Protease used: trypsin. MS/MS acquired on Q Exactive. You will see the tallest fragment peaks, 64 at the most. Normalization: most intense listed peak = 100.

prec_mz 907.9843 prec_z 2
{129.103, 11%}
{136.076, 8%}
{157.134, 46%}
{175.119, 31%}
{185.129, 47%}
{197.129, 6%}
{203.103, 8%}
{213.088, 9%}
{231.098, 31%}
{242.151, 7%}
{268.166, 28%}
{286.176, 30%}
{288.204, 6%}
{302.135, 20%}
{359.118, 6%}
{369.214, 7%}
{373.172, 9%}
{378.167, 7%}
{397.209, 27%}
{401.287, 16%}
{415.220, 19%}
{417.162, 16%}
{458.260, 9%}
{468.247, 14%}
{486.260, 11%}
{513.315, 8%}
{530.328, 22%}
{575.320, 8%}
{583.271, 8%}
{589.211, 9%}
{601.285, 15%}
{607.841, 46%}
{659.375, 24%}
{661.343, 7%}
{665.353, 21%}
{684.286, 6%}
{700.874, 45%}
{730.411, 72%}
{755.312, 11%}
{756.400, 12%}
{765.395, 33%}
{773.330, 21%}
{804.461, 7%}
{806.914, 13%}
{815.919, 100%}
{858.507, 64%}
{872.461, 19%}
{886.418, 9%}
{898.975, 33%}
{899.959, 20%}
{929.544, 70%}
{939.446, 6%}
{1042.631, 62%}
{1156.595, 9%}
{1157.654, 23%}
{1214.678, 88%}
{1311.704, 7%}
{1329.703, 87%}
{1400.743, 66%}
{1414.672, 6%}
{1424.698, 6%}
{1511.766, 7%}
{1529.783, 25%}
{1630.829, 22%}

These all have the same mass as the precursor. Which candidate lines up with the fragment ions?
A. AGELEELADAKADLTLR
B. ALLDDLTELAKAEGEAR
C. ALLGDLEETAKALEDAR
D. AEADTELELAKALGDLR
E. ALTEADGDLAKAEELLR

Option E, ALTEADGDLAKAEELLR. b and y ions matched in the spectrum: 3 for A, 5 for B, 5 for C, 3 for D and 30 for E.

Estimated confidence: secure, 99%
Peak labels:
m/z 815.919: y15++
m/z 1214.678: y11+
m/z 1329.703: y12+
m/z 730.411: y6+
m/z 929.544: y8+
m/z 1400.743: y13+
m/z 858.507: y7+
m/z 1042.631: y9+
m/z 185.129: b2+
m/z 607.841: y11++
m/z 157.134: a2+
m/z 700.874: y13++
m/z 898.975: precursor-H2O++
m/z 765.395: y14++
m/z 175.119: y1+
m/z 231.098: int(TE)
m/z 286.176: b3+
m/z 268.166: b3-H2O+
m/z 397.209: b4-H2O+
m/z 1529.783: y14+
m/z 659.375: y5+
m/z 1157.654: y10+
m/z 530.328: y4+
m/z 1630.829: y15+
m/z 773.330: b8+
m/z 665.353: y12++
m/z 302.135: int(TEA)
m/z 872.461: y16++
m/z 415.220: b4+
m/z 417.162: int(TEAD)
m/z 401.287: y3+
m/z 601.285: b6+
m/z 468.247: b5-H2O+
m/z 806.914: y15-H2O++
m/z 486.260: b5+
m/z 213.088: int(TE-H2O)
m/z 886.418: b9+
m/z 1156.595: b12+
m/z 458.260: a5+
m/z 583.271: b6-H2O+
m/z 203.103: int(TE-CO)
m/z 1311.704: y12-H2O+
m/z 1511.766: y14-H2O+
m/z 1414.672: b14+
m/z 288.204: y2+
m/z 939.446: b10-H2O+
m/z 359.118: int(ADGD)